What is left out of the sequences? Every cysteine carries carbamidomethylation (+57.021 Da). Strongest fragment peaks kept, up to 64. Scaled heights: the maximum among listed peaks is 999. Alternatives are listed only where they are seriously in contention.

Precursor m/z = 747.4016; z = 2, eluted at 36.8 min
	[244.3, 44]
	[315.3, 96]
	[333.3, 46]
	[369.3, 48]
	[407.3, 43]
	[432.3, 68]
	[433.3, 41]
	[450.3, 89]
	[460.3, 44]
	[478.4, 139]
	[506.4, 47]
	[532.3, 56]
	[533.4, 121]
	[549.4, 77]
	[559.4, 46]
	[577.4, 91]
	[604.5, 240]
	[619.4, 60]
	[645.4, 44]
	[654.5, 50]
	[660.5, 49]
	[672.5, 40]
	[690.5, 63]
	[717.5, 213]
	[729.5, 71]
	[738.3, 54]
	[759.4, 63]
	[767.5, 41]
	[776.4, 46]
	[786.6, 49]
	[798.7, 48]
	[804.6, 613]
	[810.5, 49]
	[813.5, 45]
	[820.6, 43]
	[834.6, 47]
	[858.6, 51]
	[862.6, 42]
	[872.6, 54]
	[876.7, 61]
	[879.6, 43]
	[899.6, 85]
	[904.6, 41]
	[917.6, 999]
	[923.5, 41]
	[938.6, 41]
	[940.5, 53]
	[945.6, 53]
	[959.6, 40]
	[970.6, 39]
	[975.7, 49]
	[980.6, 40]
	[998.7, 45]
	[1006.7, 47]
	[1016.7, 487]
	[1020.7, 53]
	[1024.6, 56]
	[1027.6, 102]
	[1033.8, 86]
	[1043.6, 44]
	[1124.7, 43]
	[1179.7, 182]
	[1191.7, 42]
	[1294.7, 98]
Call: AGADYVLSLATVTGR (99%)
Chemical formula: C65H108N18O22; Calculated mass: 1492.7886 Da; Bond coverage: 10 of 14; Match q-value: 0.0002; Order not fixed by the main ion series: A1-A3, T13-R15
Fragment annotation:
917.6 → y9
804.6 → y8
1016.7 → y10
604.5 → y6
717.5 → y7
1179.7 → y11
478.4 → b5
533.4 → y5
1294.7 → y12
315.3 → b4
577.4 → b6
450.3 → a5
899.6 → y9-18
549.4 → a6
432.3 → y4
759.4 → b8-18
690.5 → b7
872.6 → b9-18
786.6 → y8-18
333.3 → y3
559.4 → b6-18
998.7 → y10-18
460.3 → b5-18
862.6 → a9
672.5 → b7-18

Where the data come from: Sample conditions: run type: fraction series; organism: Candidatus Nanohaloarchaeum antarcticus with Halorubrum lacusprofundi (enrichment co-culture); material: cells (whole cell protein extract); extract: SDS-PAGE gel slice, in-gel trypsin digest; fraction: gel slice 52-95 kDa. Proteolysis: trypsin. Acquisition was done on Orbitrap Fusion Lumos. Expect fragment mass errors of up to 0.5 m/z.